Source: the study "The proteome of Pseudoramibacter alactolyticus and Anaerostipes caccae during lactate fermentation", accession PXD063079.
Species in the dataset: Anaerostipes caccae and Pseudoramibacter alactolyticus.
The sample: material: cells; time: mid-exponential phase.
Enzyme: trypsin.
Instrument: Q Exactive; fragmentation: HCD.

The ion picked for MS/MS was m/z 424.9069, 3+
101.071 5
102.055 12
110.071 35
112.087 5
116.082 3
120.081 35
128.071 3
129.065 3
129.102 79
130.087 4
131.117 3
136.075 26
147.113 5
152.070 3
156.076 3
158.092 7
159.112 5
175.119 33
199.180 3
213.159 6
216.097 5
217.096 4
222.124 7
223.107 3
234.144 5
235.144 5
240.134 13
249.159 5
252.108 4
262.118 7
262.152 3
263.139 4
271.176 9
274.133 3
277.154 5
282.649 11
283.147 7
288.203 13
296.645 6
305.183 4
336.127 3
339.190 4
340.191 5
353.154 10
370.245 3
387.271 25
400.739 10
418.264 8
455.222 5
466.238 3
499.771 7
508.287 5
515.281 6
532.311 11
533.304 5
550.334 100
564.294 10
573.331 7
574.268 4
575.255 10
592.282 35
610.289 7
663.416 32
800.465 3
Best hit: EKTNHIYVLR 99%
Precursor error: +0.2 ppm
Intensity explained: 61%
Backbone bonds with an ion: 7 of 9
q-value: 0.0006
From protein: Elongation factor G (fusA, E6MJ20)
Location: 345-354
Precursor neutral mass: 1271.699 Da
Fragment matches: y1 175.119 | y2 288.203 | y3 387.271 | y4 550.334 | y5 663.416 | y6++ 400.739 | y8++ 508.287 | b5 610.289 | y1-NH3 158.092 | y2-NH3 271.176 | y3-NH3 370.245 | y4-NH3 533.304 | y8-NH3++ 499.771 | b2-H2O 240.134 | b4-H2O 455.222 | b5-H2O 592.282 | b5-H2O++ 296.645 | a1 102.055 | VL internal 213.159 | TN internal 216.097 | YV-CO internal 235.144 | IY-CO internal 249.159 | NH internal 252.108 | YV internal 263.139 | IY internal 277.154 | TNH internal 353.154 | TNHI internal 466.238 | imm(H) 110.071 | imm(R-NH3) 112.087 | imm(Y) 136.075